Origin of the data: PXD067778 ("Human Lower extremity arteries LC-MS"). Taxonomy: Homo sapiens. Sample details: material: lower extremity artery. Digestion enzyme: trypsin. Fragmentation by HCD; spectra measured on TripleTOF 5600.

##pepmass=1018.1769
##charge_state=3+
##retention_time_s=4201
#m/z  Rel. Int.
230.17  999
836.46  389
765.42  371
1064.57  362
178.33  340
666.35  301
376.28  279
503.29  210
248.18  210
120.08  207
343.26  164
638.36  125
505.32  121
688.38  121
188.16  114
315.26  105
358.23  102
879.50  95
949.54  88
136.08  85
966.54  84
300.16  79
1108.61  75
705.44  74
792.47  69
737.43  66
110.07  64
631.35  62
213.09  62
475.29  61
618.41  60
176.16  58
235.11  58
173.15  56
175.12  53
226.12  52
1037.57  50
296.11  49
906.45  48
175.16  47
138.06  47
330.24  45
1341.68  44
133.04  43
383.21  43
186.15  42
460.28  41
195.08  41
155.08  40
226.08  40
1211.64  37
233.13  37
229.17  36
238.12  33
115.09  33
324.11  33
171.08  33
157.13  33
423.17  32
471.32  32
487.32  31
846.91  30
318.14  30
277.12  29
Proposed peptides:
#1 (+229.16)-LC(+57.02)YVALDFEQEM(+15.99)ATVASSSSLEK(+229.16)	strong
Monoisotopic mass: 3051.5186 Da; Backbone bonds with an ion: 16 of 22; Organism: Homo sapiens; Precursor neutral mass: 3051.509 Da; Stretches of unproven order: E9-V15
Marked peaks:
mz,ion
376.28,y1 +K(+229.16)
505.32,y2 +E
618.41,y3 +L
705.44,y4 +S
792.47,y5 +S
879.50,y6 +S
966.54,y7 +S
1037.57,y8 +A
343.26,b1 +(+229.16)-L
503.29,b2 +C(+57.02)
666.35,b3 +Y
765.42,b4 +V
836.46,b5 +A
949.54,b6 +L
1064.57,b7 +D
1211.64,b8 +F
315.26,a1
475.29,a2
638.36,a3
737.43,a4
277.12,internal-FE
296.11,internal-C(+57.02)Y-CO
300.16,internal-ALD
324.11,internal-C(+57.02)Y
120.08,imm F
133.04,imm C(cam)
136.08,imm Y
230.17,whole tag